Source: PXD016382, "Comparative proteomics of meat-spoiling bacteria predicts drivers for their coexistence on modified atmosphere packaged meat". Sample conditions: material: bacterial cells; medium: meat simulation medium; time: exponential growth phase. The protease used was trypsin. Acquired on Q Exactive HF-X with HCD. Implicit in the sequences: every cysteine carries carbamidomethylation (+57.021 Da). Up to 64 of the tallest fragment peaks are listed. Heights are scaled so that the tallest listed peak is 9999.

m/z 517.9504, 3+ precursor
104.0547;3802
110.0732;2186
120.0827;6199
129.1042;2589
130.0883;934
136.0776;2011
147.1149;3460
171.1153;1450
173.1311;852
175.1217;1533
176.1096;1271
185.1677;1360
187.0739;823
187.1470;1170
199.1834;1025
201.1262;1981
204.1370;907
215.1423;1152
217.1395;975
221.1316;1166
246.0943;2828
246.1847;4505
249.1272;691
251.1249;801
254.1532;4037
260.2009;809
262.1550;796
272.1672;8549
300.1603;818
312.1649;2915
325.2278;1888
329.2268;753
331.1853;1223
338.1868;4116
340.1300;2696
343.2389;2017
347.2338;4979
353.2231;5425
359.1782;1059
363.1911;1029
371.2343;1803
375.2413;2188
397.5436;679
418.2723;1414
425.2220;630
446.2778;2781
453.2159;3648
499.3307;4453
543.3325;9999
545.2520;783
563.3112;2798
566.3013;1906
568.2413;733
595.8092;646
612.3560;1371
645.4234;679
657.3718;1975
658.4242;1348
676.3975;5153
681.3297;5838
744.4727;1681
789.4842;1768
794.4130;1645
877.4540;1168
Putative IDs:
1) DSHIIDITNPALSR - almost certain
Modifications: none | Precursor error: +15.5 ppm | Cleavages seen: 11 of 13 | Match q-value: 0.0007 | Taxon: Brochothrix thermosphacta | Order taken from the database: D1-H3
Annotation:
- immonium H, 110.07
- y1+, 175.12
- y2+, 262.16
- y5++, 272.17
- int. SHI, 338.19
- b3+, 340.13
- y3+, 375.24
- a4+, 425.22
- y4+, 446.28
- b4+, 453.22
- y5+, 543.33
- b5+, 566.30
- y6+, 657.37
- b6+, 681.33
- b7+, 794.41
- b8-H2O+, 877.45
Further peaks fit a co-eluting peptide: GGMIISLSEK/2 at m/z 517.79, with y1+ 147.11, b3+ 246.09, b4+ 359.18, y3+ 363.19, y5+ 563.31, y6+ 676.40, y7+ 789.48